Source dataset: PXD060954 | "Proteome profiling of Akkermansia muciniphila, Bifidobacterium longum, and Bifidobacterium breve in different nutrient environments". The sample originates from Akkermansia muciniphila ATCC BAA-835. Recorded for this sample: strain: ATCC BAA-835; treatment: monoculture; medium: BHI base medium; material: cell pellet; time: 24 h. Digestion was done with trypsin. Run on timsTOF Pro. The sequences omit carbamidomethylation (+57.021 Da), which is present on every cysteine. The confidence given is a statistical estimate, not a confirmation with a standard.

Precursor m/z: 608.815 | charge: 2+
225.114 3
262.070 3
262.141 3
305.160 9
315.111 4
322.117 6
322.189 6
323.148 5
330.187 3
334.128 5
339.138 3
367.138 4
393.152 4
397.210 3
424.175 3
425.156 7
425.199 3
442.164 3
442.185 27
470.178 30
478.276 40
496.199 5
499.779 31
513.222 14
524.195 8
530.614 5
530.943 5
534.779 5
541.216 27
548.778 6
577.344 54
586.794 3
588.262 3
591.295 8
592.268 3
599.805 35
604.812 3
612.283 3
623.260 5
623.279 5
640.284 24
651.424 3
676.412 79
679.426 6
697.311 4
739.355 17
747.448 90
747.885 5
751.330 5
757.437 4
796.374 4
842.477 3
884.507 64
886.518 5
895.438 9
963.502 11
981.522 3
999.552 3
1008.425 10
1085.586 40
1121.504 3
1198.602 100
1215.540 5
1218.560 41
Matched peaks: 322.189: y2 +FR, 478.276: y4 +GV, 577.344: y5 +V, 676.412: y6 +V, 747.448: y7 +A, 884.507: y8 +H, 499.779: y9++ +N, 1085.586: y10 +S, 470.178: b4, 541.216: b5 +A, 640.284: b6 +V, 739.355: b7 +V, 796.374: b8 +G, 895.438: b9 +V, 305.160: y2-NH3, 981.522: y9-NH3, 534.779: y10-NH3++, 315.111: b3-H2O, 524.195: b5-NH3, 623.260: b6-NH3, 442.185: a4, 513.222: a5, 599.805: prec-H2O++, 339.138: int. SNH
Interpretation: MSNHAVVGVFR (confident)
Molecular formula: C53H85N17O14S; Calculated monoisotopic mass: 1215.6183 Da; Matched intensity: 67%; Backbone bonds with an ion: 9 of 10; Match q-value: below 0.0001; Protein: Uncharacterized protein (Amuc_0283, B2UMR9); Location: 23-33; Taxon: Akkermansia muciniphila; Measured neutral mass: 1215.615 Da; Order not shown by the fragments: F10-R11